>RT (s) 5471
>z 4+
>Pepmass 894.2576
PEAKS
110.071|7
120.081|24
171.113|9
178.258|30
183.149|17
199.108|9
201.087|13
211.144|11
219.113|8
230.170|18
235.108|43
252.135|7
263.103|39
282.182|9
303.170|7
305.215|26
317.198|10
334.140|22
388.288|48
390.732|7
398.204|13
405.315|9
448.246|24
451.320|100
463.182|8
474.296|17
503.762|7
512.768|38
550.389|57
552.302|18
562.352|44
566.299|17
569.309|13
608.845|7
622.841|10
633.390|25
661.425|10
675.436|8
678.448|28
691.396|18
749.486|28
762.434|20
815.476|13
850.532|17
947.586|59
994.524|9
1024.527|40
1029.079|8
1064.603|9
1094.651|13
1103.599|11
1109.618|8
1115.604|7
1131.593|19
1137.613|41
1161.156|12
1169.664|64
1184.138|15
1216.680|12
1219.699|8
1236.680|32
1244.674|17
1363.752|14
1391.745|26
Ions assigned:
y1 +K(+304.21) 451.320
y2 +V 550.389
y3 +Q 678.448
y4 +A 749.486
y5 +T 850.532
y6 +P 947.586
y6++ 474.296
y7 +F 1094.651
y11++ 815.476
y15++ 1029.079
y16++ +A 1064.603
y18++ +PI 1169.664
b2 +DF 263.103
b3 +A 334.140
b4 +E 463.182
b5++ +K(+304.21) 448.246
b6 +E 1024.527
b6++ 512.768
b7 +L 1137.613
b7++ 569.309
b8 +V 1236.680
b17++ 1115.604
b18++ +H 1184.138
y3-NH3 661.425
y18-NH3++ 1161.156
b6-H2O++ 503.762
a2 235.108
a7 1109.618
internal PT-CO 171.113
internal PI-CO 183.149
internal PT 199.108
internal AE 201.087
internal PI 211.144
internal FA 219.113
internal PIA 282.182
internal PTAQ 398.204
internal EK(+304.21) 562.352
internal AEK(+304.21) 633.390
internal K(+304.21)EL 675.436
internal EK(+304.21)E 691.396
internal AEK(+304.21)E 762.434
imm(H) 110.071
imm(F) 120.081
cleaved tag 305.215
Interpretation: DFAEK(+304.21)ELVPIAAQLDREHLFPTAQVK(+304.21)
ID confidence: 99%
Runners-up: none in contention
Monoisotopic mass: 3572.9852 Da
Mass error: +4.5 ppm
Matched intensity: 77%
Cleavages seen: 19 of 25
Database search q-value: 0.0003
Protein match: Short-chain specific acyl-CoA dehydrogenase, mitochondrial (Acads, Q07417)
Species: Mus musculus
Neutral mass: 3573.001 Da
Order not fixed by the main ion series: D1-F2, P9-I10, A12-D15, R16-E17

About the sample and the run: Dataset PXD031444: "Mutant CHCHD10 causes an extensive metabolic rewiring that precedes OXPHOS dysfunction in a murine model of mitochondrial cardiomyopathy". Organism: Mus musculus. Conditions of this sample: material: heart. Proteins were proteolysed with trypsin. Which instrument and fragmentation? Orbitrap Fusion Lumos and HCD.